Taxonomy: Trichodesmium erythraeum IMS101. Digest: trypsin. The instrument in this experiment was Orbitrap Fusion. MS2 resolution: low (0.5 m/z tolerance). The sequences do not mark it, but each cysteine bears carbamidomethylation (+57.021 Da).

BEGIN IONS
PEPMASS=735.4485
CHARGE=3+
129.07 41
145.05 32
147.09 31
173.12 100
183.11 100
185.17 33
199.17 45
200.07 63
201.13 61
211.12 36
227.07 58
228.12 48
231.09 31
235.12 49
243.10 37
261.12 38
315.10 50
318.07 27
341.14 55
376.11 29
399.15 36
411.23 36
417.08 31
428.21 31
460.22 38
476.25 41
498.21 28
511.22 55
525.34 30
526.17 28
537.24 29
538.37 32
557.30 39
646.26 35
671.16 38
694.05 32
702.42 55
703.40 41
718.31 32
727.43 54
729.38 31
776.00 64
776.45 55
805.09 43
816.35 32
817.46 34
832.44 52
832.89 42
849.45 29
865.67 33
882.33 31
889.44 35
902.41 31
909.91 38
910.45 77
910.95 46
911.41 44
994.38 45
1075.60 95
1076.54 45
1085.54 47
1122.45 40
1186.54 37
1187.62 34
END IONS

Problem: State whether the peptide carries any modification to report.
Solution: No, there is none to report.

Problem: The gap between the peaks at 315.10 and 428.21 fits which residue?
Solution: The gap equals 113.11 and corresponds to leucine or isoleucine (L/I), which has a residue mass of 113.08.

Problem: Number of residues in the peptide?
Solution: Peptide length = 19 residues.

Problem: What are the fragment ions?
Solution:
147.09,y1 +K
511.22,y4 +HNL
865.67,y7 +LQI
1075.60,y9 +PL
538.37,y9^2+
776.00,y13^2+
832.44,y14^2+ +L
889.44,y15^2+ +I
315.10,b3 +SLN
428.21,b4 +I
376.11,b7^2+ +ILP
129.07,y1-H2O
173.12,a2
727.43,y12^2+ or b13^2+
1076.54,y9 iso1

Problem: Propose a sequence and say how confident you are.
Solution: SLNIILPHLQPLLQIHNLK (firm)

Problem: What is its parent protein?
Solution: Iron-containing alcohol dehydrogenase (Tery_1022, Q117C6), residues 53 to 71.

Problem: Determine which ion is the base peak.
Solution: m/z 173.12 is labelled a2, which refers to the first 2 residues (SL), charge 1+, minus CO.

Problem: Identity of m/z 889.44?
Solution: The ion y15^2+ accounts for m/z 889.44: the last 15 residues (ILPHLQPLLQIHNLK), charge 2+.